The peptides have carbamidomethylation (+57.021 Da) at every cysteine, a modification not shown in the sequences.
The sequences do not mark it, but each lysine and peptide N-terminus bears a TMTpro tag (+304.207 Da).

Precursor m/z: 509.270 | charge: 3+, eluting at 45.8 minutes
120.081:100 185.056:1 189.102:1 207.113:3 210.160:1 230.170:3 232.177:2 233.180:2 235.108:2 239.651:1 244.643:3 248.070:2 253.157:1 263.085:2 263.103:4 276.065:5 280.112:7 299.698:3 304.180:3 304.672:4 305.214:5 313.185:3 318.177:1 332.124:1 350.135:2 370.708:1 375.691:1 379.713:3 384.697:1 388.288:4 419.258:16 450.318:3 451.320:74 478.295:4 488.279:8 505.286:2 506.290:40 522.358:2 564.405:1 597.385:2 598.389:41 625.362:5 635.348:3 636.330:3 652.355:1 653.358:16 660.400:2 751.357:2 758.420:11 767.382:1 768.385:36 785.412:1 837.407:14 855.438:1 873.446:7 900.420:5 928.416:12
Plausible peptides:
1. NSFDCFK, 99%
PTMs: only the fixed ones
Formula: C56[13C]14H106N12[15N]4O19S
Monoisotopic mass: 1524.7892 Da
Bonds covered: 6 of 6
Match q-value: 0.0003
Measured neutral mass: 1524.788 Da
Fragment matches: y1 +K at 451.320 | y2 +F at 598.389 | y2 2+ at 299.698 | y3 +C at 758.420 | y3 2+ at 379.713 | y4 +D at 873.446 | b1 +N at 419.258 | b2 +S at 506.290 | b3 +F at 653.358 | b4 +D at 768.385 | b5 +C at 928.416 | y4-H2O at 855.438 | b2-H2O at 488.279 | b3-H2O at 635.348 | b3-NH3 at 636.330 | b4-NH3 at 751.357 | a2 at 478.295 | a3 at 625.362 | a5 at 900.420 | int. SF-CO at 207.113 | int. SF at 235.108 | int. DC-CO at 248.070 | int. FD at 263.103 | int. DC at 276.065 | int. SFD-H2O at 332.124 | int. SFD at 350.135 | Imm-F at 120.081 | whole tag at 305.214

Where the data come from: The biological source of the sample is Mus musculus. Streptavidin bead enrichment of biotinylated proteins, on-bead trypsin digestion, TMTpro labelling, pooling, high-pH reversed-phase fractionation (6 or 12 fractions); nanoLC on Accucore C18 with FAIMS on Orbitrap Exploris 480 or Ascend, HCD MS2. Conditions of this sample: extract: streptavidin-enriched biotinylated proteins; fraction: fraction 7. Proteolytic enzyme: trypsin. Peptide fragmentation: HCD.